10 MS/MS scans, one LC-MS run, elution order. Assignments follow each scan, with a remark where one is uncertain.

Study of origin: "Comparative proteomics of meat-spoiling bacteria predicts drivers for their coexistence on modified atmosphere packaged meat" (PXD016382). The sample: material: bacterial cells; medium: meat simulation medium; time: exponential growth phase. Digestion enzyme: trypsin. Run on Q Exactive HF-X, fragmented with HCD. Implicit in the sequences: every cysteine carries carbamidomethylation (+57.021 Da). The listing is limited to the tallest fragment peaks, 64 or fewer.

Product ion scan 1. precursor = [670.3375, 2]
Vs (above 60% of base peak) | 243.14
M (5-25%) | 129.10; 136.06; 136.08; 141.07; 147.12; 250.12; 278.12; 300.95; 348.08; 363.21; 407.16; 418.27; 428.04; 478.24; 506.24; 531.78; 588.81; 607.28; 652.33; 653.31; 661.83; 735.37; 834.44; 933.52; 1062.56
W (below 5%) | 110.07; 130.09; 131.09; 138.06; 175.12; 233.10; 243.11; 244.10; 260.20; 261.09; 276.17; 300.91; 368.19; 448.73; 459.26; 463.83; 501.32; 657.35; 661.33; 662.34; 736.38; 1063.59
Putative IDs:
1. YNEVVKEDSTR [near certain, 99%]
Modified residues: none
Monoisotopic mass: 1338.6416 Da
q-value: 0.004
Peptide ends: one end was not made by the enzyme
Peak labels: 175.12 is y1+ | 276.17 is y2+ | 363.21 is y3+ | 478.24 is y4+ | 607.28 is y5+ | 735.37 is y6+ | 368.19 is y6++ | 834.44 is y7+ | 933.52 is y8+ | 1062.56 is y9+ | 531.78 is y9++ | 588.81 is y10++ | 278.12 is b2+ | 407.16 is b3+ | 506.24 is b4+ | 261.09 is b2-NH3+ | 250.12 is a2+ | 661.83 is precursor-NH3++ | 136.08 is imm Y

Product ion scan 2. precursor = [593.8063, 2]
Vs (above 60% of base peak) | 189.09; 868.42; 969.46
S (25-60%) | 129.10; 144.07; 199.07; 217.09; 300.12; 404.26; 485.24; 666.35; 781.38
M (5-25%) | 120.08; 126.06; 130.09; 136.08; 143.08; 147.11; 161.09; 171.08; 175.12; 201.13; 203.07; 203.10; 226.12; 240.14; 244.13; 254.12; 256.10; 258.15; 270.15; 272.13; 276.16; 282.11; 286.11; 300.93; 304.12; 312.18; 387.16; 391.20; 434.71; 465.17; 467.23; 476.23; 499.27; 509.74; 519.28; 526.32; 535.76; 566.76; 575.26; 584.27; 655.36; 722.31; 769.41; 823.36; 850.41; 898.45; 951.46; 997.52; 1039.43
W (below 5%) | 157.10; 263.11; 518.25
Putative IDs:
1. TSVENETLHR at M+1 [near certain, 99%]
Modified residues: none
Monoisotopic mass: 1184.5786 Da
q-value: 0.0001
Peak labels: 175.12 is y1+ | 312.18 is y2+ | 526.32 is y4+ | 655.36 is y5+ | 769.41 is y6+ | 898.45 is y7+ | 997.52 is y8+ | 499.27 is y8++ | 189.09 is b2+ | 171.08 is b2-H2O+ | 270.15 is b3-H2O+ | 161.09 is a2+

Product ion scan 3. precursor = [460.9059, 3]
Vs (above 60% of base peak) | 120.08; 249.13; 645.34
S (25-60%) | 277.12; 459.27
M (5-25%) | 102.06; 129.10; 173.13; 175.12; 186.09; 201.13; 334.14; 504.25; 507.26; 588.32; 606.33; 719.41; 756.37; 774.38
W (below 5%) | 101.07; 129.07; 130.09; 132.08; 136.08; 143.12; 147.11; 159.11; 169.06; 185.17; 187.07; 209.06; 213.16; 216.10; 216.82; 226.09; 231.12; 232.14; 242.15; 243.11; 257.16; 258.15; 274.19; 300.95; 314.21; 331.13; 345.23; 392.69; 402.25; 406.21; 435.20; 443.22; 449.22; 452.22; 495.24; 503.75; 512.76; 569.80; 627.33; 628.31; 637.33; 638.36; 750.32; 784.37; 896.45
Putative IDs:
1. NQIQEESFKEK at M+1 [likely, 75%]
2. something unlisted [long shot, 25%]
Peak labels: 147.11 is y1+ | 638.36 is y5+ | 896.45 is y7+ | 512.76 is y8++ | 243.11 is b2+ | 129.10 is y1-H2O+ | 130.09 is y1-NH3+ | 258.15 is y2-H2O+ | 503.75 is y8-H2O++ | 504.25 is y8-NH3++ | 226.09 is b2-NH3+ | 101.07 is imm Q | 102.06 is imm E | 120.08 is imm F

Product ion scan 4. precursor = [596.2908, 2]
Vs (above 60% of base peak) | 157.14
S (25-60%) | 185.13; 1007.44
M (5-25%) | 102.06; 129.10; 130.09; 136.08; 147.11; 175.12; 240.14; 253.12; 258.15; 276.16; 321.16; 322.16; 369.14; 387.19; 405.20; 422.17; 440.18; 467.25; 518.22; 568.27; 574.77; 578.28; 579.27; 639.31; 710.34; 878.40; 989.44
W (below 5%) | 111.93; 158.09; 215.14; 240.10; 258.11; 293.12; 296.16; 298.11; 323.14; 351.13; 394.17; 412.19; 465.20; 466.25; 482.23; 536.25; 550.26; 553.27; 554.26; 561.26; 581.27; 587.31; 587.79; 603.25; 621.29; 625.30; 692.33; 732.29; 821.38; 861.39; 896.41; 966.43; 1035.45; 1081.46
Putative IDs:
1. ALE(-h2o)GEAAYEEK [toss-up, 55%]
2. ALEGE(-h2o)AAYEEK [long shot, 35%]
Peak labels (best match): 147.11 is y1+ | 276.16 is y2+ | 405.20 is y3+ | 568.27 is y4+ | 639.31 is y5+ | 710.34 is y6+ | 896.41 is y8+ | 1007.44 is y9+ | 185.13 is b2+ | 296.16 is b3+ | 482.23 is b5+ | 553.27 is b6+ | 129.10 is y1-H2O+ | 130.09 is y1-NH3+ | 258.15 is y2-H2O+ | 387.19 is y3-H2O+ | 550.26 is y4-H2O+ | 621.29 is y5-H2O+ | 692.33 is y6-H2O+ | 821.38 is y7-H2O+ | 878.40 is y8-H2O+ | 989.44 is y9-H2O+ | 157.14 is a2+ | 240.10 is int GEA-H2O | 258.11 is int GEA | 293.12 is int YE | 298.11 is int E(-h2o)GE | 369.14 is int E(-h2o)GEA | 102.06 is imm E | 136.08 is imm Y

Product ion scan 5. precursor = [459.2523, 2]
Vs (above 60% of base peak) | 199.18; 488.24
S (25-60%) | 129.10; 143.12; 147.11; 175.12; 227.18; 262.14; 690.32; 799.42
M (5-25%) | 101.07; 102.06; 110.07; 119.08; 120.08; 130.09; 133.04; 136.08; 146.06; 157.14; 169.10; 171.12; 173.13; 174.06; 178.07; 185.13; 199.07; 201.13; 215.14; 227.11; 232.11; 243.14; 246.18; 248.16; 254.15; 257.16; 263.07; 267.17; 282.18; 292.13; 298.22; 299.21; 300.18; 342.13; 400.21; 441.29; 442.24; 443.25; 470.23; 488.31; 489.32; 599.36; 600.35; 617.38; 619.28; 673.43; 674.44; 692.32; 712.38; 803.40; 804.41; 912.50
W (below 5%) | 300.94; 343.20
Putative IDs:
1. LLAMPEDK at M+1 [near certain, 99%]
Modified residues: none
Monoisotopic mass: 915.4736 Da
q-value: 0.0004
Peak labels: 147.11 is y1+ | 262.14 is y2+ | 488.24 is y4+ | 619.28 is y5+ | 690.32 is y6+ | 227.18 is b2+ | 298.22 is b3+ | 129.10 is y1-H2O+ | 130.09 is y1-NH3+ | 470.23 is y4-H2O+ | 199.18 is a2+ | 157.14 is int LA-CO | 185.13 is int LA | 227.11 is int PE | 342.13 is int PED | 102.06 is imm E

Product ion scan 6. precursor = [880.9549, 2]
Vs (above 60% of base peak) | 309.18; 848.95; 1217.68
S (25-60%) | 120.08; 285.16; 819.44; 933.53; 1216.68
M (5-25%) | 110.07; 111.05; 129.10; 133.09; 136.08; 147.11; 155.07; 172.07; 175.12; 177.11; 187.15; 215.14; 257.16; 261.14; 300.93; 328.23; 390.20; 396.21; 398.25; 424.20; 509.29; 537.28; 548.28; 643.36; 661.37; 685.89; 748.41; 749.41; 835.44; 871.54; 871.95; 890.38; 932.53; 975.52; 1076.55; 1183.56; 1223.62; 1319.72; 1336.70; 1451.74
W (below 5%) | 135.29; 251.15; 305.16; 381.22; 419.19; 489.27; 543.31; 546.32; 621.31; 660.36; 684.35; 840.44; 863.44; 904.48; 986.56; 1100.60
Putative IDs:
1. GTQHIFTAGMNLVNEK at M+1 [very likely, 85%]
2. something unlisted [long shot, 15%]
Modified residues: none
Monoisotopic mass: 1758.8723 Da
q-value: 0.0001
Peak labels: 147.11 is y1+ | 390.20 is y3+ | 489.27 is y4+ | 1076.55 is y10+ | 1223.62 is y11+ | 1336.70 is y12+ | 424.20 is b4+ | 537.28 is b5+ | 684.35 is b6+ | 129.10 is y1-H2O+ | 396.21 is a4+ | 509.29 is a5+ | 871.95 is precursor-NH3++ | 110.07 is imm H | 120.08 is imm F

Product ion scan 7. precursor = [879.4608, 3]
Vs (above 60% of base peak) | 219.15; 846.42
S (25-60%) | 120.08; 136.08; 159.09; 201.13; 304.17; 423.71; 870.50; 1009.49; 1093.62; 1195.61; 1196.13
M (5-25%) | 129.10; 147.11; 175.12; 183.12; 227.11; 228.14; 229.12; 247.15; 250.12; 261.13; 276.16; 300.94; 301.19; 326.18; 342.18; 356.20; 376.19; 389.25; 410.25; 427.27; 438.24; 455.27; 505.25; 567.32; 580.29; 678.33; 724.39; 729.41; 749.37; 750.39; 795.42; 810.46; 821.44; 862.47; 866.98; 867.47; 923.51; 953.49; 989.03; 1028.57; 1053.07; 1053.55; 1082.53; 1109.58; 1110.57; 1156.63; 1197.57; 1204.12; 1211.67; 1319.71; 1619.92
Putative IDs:
1. EVPEVSETKVELVWYPAWTTDR at M+2 [very likely, 90%]
Modified residues: none
Monoisotopic mass: 2633.3013 Da
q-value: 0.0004
Peak labels: 175.12 is y1+ | 678.33 is y5+ | 749.37 is y6+ | 846.42 is y7+ | 423.71 is y7++ | 1009.49 is y8+ | 505.25 is y8++ | 229.12 is b2+ | 326.18 is b3+ | 201.13 is a2+ | 136.08 is imm Y | 159.09 is imm W

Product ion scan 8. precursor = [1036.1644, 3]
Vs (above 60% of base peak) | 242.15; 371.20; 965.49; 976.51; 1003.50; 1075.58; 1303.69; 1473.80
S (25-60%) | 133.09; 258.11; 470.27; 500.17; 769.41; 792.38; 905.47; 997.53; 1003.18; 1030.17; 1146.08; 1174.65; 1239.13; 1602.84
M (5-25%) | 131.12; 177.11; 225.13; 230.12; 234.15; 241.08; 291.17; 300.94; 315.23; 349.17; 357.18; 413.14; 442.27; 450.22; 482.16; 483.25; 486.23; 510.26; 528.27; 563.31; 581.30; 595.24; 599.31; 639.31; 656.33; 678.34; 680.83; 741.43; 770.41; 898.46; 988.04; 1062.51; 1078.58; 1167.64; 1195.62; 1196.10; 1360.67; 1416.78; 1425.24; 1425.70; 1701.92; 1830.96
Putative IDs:
1. QEGDSLSVGTLIEHGMTSGEIPVGMAAYEK [toss-up, 60%]
2. something unlisted [toss-up, 40%]
Peak labels: 510.26 is y4+ | 581.30 is y5+ | 965.49 is y9+ | 483.25 is y9++ | 1078.58 is y10+ | 792.38 is y15++ | 1146.08 is y22++ | 1239.13 is y24++ | 258.11 is b2+ | 241.08 is b2-NH3+ | 413.14 is b4-NH3+ | 500.17 is b5-NH3+ | 1062.51 is b21-H2O++ | 230.12 is a2+ | 1030.17 is precursor-H2O+++

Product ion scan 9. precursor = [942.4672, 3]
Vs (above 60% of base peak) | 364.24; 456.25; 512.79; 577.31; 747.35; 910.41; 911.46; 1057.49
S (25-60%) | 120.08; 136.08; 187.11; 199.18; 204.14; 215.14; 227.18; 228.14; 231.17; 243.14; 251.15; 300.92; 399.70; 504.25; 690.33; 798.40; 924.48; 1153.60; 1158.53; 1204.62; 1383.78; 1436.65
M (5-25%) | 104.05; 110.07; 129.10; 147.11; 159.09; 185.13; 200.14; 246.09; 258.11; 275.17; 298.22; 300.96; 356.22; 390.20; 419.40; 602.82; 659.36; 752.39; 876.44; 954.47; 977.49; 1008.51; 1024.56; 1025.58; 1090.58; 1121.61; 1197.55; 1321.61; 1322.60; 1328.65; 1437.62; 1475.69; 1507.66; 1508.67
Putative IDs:
1. LHIPNWDTLNLADYTFYGWNDAGK at M+1 [near certain, 99%]
Modified residues: none
Monoisotopic mass: 2823.3293 Da
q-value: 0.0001
Peak labels: 147.11 is y1+ | 204.14 is y2+ | 275.17 is y3+ | 390.20 is y4+ | 504.25 is y5+ | 690.33 is y6+ | 747.35 is y7+ | 910.41 is y8+ | 1057.49 is y9+ | 1158.53 is y10+ | 1321.61 is y11+ | 1507.66 is y13+ | 251.15 is b2+ | 364.24 is b3+ | 876.44 is b7+ | 977.49 is b8+ | 1090.58 is b9+ | 1204.62 is b10+ | 602.82 is b10++ | 659.36 is b11++ | 752.39 is b13++ | 129.10 is y1-H2O+ | 187.11 is y2-NH3+ | 185.13 is int LA | 200.14 is int LN-CO | 215.14 is int TL | 228.14 is int LN | 110.07 is imm H | 120.08 is imm F | 136.08 is imm Y | 159.09 is imm W | 1322.60 is y11+ isotope | 1508.67 is y13+ isotope

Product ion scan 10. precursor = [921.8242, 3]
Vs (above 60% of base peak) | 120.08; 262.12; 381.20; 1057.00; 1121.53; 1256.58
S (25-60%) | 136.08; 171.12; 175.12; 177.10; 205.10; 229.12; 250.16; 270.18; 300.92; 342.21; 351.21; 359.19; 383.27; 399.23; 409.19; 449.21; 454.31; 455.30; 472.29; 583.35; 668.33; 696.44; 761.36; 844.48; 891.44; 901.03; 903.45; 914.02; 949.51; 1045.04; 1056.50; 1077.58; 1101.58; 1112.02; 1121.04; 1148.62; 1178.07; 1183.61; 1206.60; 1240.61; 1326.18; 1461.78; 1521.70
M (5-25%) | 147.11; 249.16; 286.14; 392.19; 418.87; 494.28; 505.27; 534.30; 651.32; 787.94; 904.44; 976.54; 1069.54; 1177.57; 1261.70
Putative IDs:
1. LGLDYIDLLLIHQPYNDVYGAW(ox)R [toss-up, 40%]
2. something unlisted [toss-up, 60%]
Peak labels: 175.12 is y1+ | 505.27 is y4+ | 668.33 is y5+ | 1256.58 is y10+ | 1521.70 is y12+ | 761.36 is y12++ | 1045.04 is y17++ | 1101.58 is y18++ | 1240.61 is y20++ | 171.12 is b2+ | 399.23 is b4+ | 359.19 is y2-H2O+ | 136.08 is imm Y